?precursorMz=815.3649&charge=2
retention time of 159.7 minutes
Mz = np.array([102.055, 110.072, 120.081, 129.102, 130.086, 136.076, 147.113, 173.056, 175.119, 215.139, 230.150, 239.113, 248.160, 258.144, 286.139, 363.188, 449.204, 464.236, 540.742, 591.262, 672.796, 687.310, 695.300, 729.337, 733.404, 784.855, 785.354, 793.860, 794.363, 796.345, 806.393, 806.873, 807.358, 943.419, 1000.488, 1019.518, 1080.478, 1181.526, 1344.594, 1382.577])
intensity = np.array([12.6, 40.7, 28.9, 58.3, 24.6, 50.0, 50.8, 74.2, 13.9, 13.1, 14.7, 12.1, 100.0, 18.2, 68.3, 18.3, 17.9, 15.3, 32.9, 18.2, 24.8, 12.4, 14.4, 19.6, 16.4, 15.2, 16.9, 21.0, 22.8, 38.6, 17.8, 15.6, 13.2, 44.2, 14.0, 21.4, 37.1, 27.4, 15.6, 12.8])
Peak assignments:
147.113  y1
248.160  y2
363.188  y3
464.236  y4
695.300  y6
796.345  y7
943.419  y8
1080.478  y9
540.742  y9++
1181.526  y10
591.262  y10++
1344.594  y11
672.796  y11++
729.337  y12++
173.056  b1
286.139  b2
449.204  b3
687.310  b5
1382.577  b11
129.102  y1-H2O
130.086  y1-NH3
230.150  y2-H2O
258.144  a2
239.113  int. TH
102.055  immonium E
110.072  immonium H
120.081  immonium F
136.076  immonium Y
Ranking: {"[+43.0058]-EIYTHFTC[+57.0215]ATDTK": 0.99}
Chemical formula: C70H104N18O25S | Calculated monoisotopic mass: 1628.7141 Da | Explained intensity: 82% | Backbone bonds with an ion: 11 of 12 | Order not shown by the fragments: C8-A9

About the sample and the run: Source organism: Homo sapiens. The peptides result from digestion with trypsin. The method of fragmentation was HCD.